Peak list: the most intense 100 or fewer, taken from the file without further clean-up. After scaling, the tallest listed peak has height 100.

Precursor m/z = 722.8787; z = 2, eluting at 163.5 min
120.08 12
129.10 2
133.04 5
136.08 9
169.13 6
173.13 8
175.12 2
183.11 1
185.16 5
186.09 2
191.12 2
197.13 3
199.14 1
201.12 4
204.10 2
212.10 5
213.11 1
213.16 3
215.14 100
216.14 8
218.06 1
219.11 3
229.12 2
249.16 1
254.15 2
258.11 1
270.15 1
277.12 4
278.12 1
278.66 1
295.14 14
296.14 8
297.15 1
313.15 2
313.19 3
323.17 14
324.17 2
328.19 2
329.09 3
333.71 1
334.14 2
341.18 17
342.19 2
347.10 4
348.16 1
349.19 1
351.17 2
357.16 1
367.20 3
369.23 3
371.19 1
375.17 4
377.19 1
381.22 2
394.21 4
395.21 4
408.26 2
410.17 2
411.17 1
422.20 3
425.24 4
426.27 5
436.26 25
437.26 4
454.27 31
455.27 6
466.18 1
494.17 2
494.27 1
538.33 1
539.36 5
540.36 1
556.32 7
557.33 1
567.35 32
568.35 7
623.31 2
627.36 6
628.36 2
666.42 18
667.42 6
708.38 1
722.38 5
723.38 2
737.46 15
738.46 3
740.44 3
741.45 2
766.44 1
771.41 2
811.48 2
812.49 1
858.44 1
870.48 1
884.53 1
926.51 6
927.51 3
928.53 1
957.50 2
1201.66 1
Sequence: (+26.02)-LGGSLIVAFEGC(+57.02)PV
How sure: fairly confident, 90%
Intensity explained: 72% | Backbone bonds with an ion: 10 of 13 | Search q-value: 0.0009 | Species: Homo sapiens | Precursor neutral mass: 1443.743 Da | Residues whose order the peaks leave open: L1-G2, E10-G11, P13-V14
Labelled peaks: 120.08 -> immonium F | 133.04 -> immonium C(cam) | 169.13 -> a2 | 173.13 -> SL-CO internal | 183.11 -> SL-H2O internal | 185.16 -> IV-CO internal | 191.12 -> AF-CO internal | 197.13 -> b2 | 201.12 -> SL internal | 213.16 -> IV internal | 215.14 -> y2 | 216.14 -> y2 isotope | 218.06 -> GC(+57.02) internal | 219.11 -> AF internal | 254.15 -> b3 | 277.12 -> FE internal | 313.19 -> a4 | 323.17 -> b4-H2O | 324.17 -> b4-H2O isotope | 329.09 -> EGC(+57.02)-H2O internal | 334.14 -> FEG internal | 341.18 -> b4 | 342.19 -> b4 isotope | 347.10 -> EGC(+57.02) internal | 348.16 -> AFE internal | 357.16 -> y3-H2O | 375.17 -> y3 | 426.27 -> a5 | 436.26 -> b5-H2O | 437.26 -> b5-H2O isotope | 454.27 -> b5 | 455.27 -> b5 isotope | 494.17 -> FEGC(+57.02) internal | 539.36 -> a6 | 540.36 -> a6 isotope | 567.35 -> b6 | 568.35 -> b6 isotope | 666.42 -> b7 | 667.42 -> b7 isotope | 737.46 -> b8 | 738.46 -> b8 isotope | 884.53 -> b9

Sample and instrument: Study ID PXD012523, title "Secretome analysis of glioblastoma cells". Sampled organism(s): Homo sapiens. Experimental condition: strain: LN308 glioblastoma cell line; material: conditioned medium (secretome); medium: serum-free DMEM; extract: ethanol-precipitated proteins, tryptic digest. Enzyme: trypsin. Run on Q Exactive, fragmented with HCD.